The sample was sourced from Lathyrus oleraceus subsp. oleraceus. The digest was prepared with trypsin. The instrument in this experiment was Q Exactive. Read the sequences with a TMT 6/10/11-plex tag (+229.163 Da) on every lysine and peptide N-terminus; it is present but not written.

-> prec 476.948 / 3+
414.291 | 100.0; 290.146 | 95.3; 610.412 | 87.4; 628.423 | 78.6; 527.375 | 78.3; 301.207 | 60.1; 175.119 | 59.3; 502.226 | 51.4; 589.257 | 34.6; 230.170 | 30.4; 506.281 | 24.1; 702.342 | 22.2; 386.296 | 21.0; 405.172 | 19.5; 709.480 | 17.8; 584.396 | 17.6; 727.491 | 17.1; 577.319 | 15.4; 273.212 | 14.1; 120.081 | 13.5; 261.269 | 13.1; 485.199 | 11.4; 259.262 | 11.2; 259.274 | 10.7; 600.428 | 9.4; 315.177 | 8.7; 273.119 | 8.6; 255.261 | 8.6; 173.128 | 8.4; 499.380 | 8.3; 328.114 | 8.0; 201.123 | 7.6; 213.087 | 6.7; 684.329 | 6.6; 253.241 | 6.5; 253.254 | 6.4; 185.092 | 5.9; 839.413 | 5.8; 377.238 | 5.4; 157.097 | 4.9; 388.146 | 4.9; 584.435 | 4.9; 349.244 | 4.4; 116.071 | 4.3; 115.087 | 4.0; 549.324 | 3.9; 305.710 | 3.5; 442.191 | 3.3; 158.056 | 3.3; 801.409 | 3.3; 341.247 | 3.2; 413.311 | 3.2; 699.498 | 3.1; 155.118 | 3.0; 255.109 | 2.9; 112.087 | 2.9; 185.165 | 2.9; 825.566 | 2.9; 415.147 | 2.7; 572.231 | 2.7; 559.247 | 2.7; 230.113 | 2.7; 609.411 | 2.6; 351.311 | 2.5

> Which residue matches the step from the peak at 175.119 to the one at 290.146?
Gap: 115.027 | Match: aspartate (D) | Residue mass: 115.027

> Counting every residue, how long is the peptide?
It has 11 residues.

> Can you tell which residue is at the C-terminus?
Arginine, symbol R.

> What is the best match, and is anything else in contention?
AILTVLSPN[+0.9840]DR (99%)

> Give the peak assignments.
175.119 is y1; 290.146 is y2; 405.172 is y3; 502.226 is y4; 589.257 is y5; 702.342 is y6; 801.409 is y7; 301.207 is b1; 414.291 is b2; 527.375 is b3; 628.423 is b4; 727.491 is b5; 273.119 is y2-NH3; 388.146 is y3-NH3; 485.199 is y4-NH3; 572.231 is y5-NH3; 684.329 is y6-H2O; 610.412 is b4-H2O; 709.480 is b5-H2O; 273.212 is a1; 386.296 is a2; 499.380 is a3; 600.428 is a4; 699.498 is a5; 157.097 is internal-SP-CO; 173.128 is internal-TV-CO; 185.092 is internal-SP; 201.123 is internal-TV; 213.087 is internal-PN[+0.9840]; 328.114 is internal-PN[+0.9840]D; 415.147 is internal-SPN[+0.9840]D; 112.087 is immonium R-NH3; 230.170 is cleaved tag

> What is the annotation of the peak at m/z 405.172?
m/z 405.172 is identified as y3, representing the last 3 residues (NDR), charge 1+.

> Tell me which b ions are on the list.
b1, b2, b3, b4 and b5.